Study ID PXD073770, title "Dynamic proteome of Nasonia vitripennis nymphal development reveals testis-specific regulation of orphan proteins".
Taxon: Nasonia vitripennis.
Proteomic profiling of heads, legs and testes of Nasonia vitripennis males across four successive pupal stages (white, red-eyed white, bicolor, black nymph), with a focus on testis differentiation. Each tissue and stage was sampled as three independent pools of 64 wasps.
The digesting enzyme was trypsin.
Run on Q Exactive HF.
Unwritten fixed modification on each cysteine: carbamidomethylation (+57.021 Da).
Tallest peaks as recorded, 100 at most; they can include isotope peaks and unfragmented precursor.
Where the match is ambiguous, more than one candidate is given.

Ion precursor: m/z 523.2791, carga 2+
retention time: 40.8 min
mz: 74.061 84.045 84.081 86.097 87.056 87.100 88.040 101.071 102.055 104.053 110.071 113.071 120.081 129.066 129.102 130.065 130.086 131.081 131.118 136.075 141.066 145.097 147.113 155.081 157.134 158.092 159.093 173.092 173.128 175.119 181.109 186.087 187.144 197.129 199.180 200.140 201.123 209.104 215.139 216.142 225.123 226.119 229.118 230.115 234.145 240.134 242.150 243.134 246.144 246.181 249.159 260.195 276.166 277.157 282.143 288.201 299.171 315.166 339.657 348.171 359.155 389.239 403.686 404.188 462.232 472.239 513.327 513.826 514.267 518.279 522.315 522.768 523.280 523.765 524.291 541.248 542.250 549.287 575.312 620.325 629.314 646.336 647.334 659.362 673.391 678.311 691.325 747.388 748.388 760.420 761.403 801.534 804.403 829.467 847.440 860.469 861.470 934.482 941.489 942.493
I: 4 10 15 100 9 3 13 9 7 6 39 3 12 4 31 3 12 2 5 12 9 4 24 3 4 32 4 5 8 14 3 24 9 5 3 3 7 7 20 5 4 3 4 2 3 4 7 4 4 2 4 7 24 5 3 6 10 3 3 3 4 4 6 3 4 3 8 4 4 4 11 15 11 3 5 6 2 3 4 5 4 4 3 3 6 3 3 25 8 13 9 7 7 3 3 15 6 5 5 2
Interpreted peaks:
- 147.113: y1
- 389.239: y3
- 518.279: y4
- 646.336: y5
- 747.388: y6
- 860.469: y7
- 186.087: b2
- 299.171: b3
- 129.102: y1-H2O
- 130.086: y1-NH3
- 629.314: y5-NH3
- 282.143: b3-NH3
- 87.056: a1
- 158.092: a2
- 523.280: prec 2+
- 359.155: int(TQE)
- 472.239: int(LTQE)
- 74.061: imm(T)
- 84.045: imm(E-H2O)
- 84.081: imm(K-NH3)
- 86.097: imm(L/I)
- 101.071: imm(Q)
- 102.055: imm(E)
- 87.100: imm(L/I) iso1
- 647.334: y5 iso1
- 748.388: y6 iso1
- 861.470: y7 iso1
Best match: NALTQELEK
Confidence in the match: 0.98
PTMs: none
Chemical formula: C44H76N12O17
Precursor error: -1.4 ppm
Share of listed intensity explained: 46%
Observed mass: 1044.544 Da